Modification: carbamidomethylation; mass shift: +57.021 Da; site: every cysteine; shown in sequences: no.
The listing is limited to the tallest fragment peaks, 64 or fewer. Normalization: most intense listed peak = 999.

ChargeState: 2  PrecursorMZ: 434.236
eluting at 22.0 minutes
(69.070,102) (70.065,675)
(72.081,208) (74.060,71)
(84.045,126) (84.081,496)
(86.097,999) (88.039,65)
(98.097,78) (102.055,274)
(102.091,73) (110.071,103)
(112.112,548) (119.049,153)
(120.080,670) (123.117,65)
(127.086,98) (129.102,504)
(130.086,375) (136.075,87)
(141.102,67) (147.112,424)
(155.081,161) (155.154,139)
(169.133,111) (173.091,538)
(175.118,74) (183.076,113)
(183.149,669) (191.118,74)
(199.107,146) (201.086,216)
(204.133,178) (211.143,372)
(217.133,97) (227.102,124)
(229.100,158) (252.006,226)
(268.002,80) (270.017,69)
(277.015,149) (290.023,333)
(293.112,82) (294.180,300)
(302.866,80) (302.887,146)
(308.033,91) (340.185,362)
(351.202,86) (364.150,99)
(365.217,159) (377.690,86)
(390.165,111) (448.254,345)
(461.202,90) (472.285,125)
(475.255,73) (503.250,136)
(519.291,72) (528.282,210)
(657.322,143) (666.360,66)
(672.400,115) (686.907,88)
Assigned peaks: {"147.11": "y1", "294.18": "y2", "365.22": "y3", "528.28": "y4", "657.32": "y5", "211.14": "b2", "340.19": "b3", "503.25": "b4", "129.10": "y1-H2O", "130.09": "y1-NH3", "112.11": "a1", "183.15": "a2", "475.26": "a4", "173.09": "int(AE-CO)", "183.08": "int(AE-H2O)", "201.09": "int(AE)", "293.11": "int(EY)", "364.15": "int(AEY)", "84.05": "imm E-H2O", "84.08": "imm K-NH3", "86.10": "imm L/I", "102.06": "imm E", "120.08": "imm F", "136.08": "imm Y"}
Possible peptides:
1. [+26.0157]-IAEYAFK 90%
Explained intensity: 60% | Cleavages seen: 5 of 6 | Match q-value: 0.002 | Protein match: Isocitrate dehydrogenase [NAD] subunit gamma 1, mitochondrial (Idh3g, P70404) | Taxon: Mus musculus | Measured neutral mass: 866.457 Da | Stretches of unproven order: I1-A2

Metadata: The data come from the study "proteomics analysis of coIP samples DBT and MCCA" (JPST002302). The sample comes from Mus musculus. Sample conditions: genotype: wild type; treatment: IgG control pull-down. Cleavage enzyme: trypsin. Fragment spectra were generated by HCD and measured on Q Exactive.